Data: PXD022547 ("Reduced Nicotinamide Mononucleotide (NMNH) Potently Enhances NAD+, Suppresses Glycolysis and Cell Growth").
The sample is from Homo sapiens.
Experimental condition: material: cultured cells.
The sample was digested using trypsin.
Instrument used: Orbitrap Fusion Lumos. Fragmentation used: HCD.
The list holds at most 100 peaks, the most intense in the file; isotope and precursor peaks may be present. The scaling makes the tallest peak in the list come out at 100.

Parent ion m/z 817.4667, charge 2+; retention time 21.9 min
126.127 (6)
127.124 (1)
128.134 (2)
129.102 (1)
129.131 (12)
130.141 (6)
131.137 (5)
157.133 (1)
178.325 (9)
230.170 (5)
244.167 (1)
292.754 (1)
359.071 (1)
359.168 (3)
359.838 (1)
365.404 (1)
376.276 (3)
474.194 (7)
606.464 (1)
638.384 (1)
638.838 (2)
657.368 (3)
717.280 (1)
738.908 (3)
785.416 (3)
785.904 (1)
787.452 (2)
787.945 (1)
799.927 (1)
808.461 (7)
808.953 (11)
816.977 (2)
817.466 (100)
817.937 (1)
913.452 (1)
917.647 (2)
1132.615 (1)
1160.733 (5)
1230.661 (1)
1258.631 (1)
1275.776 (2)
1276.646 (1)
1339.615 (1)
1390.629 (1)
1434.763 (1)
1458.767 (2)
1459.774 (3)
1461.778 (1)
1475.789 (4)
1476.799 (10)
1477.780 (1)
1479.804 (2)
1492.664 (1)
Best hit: RSDDNEK[TMT6plex]ALK[TMT6plex]
Probability correct: 0.40
Neutral mass: 1632.919 Da
Matched peaks:
reporter 126.127
reporter 127.124
reporter 128.134
reporter 129.131
reporter 130.141
reporter 131.137
whole tag 230.170
b3 359.168
y1 376.276
b4 474.194
y7^2+ 638.384
b6 717.280
parent-18^2+ 808.461
parent-17^2+ 808.953
parent^2+ 817.466
y4 917.647
y6 1160.733
y7 1275.776